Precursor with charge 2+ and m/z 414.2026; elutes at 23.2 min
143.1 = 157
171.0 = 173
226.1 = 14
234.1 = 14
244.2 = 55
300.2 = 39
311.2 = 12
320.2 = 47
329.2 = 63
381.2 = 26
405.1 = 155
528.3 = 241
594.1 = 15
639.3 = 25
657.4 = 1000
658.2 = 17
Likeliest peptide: GIEFM[+15.9949]SK
How sure: high
Mods: oxidation on M5
Calculated monoisotopic mass: 826.3895 Da
Mass error: +1.4 ppm
Intensity explained: 95%
Measured neutral mass: 826.391 Da
Order not fixed by the main ion series: G1-I2, S6-K7
Interpreted peaks: 143.1: a(2); 171.0: b(2); 234.1: y(2); 300.2: b(3); 320.2: y(5)-H2O(2+); 329.2: y(5)(2+); 381.2: y(3); 405.1: p-H2O(2+); 528.3: y(4); 639.3: y(5)-H2O; 657.4: y(5); 658.2: y(5) M+1

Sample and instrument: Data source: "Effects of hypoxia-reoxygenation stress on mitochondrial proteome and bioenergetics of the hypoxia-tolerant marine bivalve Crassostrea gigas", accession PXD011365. The sample derives from Magallana gigas. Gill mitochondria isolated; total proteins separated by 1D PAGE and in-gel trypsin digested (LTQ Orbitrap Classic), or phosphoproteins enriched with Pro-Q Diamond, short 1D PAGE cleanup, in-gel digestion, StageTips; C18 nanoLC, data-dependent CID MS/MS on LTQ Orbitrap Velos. Sample conditions: material: gill mitochondria. The digesting enzyme was trypsin. Ion dissociation was performed by CID. MS2 resolution: low (0.5 m/z tolerance).